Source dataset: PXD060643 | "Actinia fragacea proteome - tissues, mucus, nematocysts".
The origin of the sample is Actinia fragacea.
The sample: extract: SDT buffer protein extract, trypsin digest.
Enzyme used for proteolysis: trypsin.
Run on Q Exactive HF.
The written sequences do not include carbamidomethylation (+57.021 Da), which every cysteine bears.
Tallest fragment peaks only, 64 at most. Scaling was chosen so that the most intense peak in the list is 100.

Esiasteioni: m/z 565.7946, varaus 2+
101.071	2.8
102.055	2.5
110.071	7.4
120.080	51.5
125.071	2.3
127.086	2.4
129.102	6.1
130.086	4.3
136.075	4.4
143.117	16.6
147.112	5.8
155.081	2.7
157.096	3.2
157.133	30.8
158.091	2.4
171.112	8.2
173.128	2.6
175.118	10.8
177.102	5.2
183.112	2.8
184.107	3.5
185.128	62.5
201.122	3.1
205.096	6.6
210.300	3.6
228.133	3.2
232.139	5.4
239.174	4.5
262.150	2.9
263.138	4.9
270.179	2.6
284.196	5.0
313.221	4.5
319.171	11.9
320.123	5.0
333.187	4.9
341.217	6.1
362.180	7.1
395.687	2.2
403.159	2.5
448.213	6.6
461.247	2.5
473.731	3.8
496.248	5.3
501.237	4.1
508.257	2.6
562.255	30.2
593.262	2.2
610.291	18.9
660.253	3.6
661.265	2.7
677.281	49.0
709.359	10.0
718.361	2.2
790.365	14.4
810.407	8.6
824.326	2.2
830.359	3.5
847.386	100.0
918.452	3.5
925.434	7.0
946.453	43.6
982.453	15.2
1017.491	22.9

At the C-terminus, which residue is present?
That is arginine (R).

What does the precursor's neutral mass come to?
Multiplying (m/z − 1.00728) by 2 gives a neutral mass of 1129.575 Da.

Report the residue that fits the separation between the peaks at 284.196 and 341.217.
Taking the difference yields 57.021, in agreement with glycine (G), residue mass 57.021.

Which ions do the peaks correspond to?
175.118 [y(1)], 232.139 [y(2)], 319.171 [y(3)], 448.213 [y(4)], 562.255 [y(5)], 677.281 [y(6)], 790.365 [y(7)], 395.687 [y(7)^2], 847.386 [y(8)], 946.453 [y(9)], 473.731 [y(9)^2], 1017.491 [y(10)], 185.128 [b(2)], 284.196 [b(3)], 341.217 [b(4)], 158.091 [y(1)-NH3], 660.253 [y(6)-NH3], 830.359 [y(8)-NH3], 157.133 [a(2)], 313.221 [a(4)], 129.102 [VG-CO internal], 143.117 [AV-CO internal], 157.096 [VG internal], 171.112 [AV internal], 228.133 [AVG internal], 270.179 [VGI internal], 102.055 [immonium E]

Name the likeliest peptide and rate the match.
1. IAVGIDNESGR [confident, 99%]

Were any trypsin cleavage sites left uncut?
No.